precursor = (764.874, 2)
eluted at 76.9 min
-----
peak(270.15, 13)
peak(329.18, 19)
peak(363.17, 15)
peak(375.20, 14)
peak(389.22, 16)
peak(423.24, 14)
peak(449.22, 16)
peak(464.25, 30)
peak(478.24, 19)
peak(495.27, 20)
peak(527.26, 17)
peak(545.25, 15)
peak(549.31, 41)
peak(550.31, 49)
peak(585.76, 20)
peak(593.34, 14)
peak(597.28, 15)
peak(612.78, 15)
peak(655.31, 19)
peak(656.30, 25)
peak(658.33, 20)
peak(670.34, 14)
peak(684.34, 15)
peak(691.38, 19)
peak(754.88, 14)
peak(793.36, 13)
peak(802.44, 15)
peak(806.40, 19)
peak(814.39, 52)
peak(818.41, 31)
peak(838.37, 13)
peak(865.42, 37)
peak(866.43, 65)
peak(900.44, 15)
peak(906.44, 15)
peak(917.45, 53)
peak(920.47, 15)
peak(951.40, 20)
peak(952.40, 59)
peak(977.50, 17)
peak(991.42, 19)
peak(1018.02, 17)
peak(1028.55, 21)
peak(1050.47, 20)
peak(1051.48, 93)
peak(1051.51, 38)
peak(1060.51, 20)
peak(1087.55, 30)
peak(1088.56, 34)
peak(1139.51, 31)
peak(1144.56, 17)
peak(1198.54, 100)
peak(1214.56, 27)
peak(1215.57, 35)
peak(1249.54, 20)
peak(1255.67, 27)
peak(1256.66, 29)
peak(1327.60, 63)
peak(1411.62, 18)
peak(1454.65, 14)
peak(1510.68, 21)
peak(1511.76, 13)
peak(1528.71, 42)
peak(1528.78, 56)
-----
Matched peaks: 464.25 y4 | 691.38 y6 +NL | 865.42 y7 +C(pam) | 1051.51 y8 +W | 1214.56 y9 +Y | 478.24 b4 | 838.37 b6 +WC(pam) | 952.40 b7 +N | 656.30 y10-NH3++ | 1215.57 y9 isotope
Best candidate: SLNYWC(pam)NLLGM(ox)K
How sure: near certain, 99%
Intensity explained: 17%
Backbone bonds with an ion: 6 of 11
Protein's organism: Homo sapiens
Order not shown by the fragments: S1-N3, L9-K12

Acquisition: Sample source (organism): Homo sapiens. Sample conditions: material: cerebral cortex; clinical group: chronic traumatic encephalopathy; extract: sarkosyl-insoluble fraction. Proteolysis was carried out with trypsin. Mass spectrometer: timsTOF Pro.